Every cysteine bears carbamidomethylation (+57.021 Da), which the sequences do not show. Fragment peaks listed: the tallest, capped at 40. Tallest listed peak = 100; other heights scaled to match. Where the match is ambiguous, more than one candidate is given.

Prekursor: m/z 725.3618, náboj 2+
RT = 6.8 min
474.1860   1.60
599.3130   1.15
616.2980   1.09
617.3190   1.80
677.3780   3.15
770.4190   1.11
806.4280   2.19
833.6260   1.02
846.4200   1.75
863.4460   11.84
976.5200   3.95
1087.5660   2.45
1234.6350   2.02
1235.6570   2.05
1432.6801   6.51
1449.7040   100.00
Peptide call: SEEQIGEAKETTK
Confidence: 90%
Modified residues: none | Chemical formula: C59H100N16O26 | Bond coverage: 5 of 12 | Source protein: Ankyrin-2 (Ank2, Q8C8R3) | Protein positions: 2217-2229 | Organism: Mus musculus
Peaks accounted for: 474.1860 is b4+, 617.3190 is y11++, 677.3780 is y6+, 806.4280 is y7+, 846.4200 is y8-NH3+, 863.4460 is y8+, 976.5200 is y9+, 1087.5660 is y10-NH3+, 1449.7040 is parent+

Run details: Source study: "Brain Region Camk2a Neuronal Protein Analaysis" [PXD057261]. The sample was sourced from Mus musculus. Experimental condition: extract: BONCAT-labelled protein enrichment (DBCO beads). Enzymatic digestion was performed using trypsin. Measured on timsTOF Pro.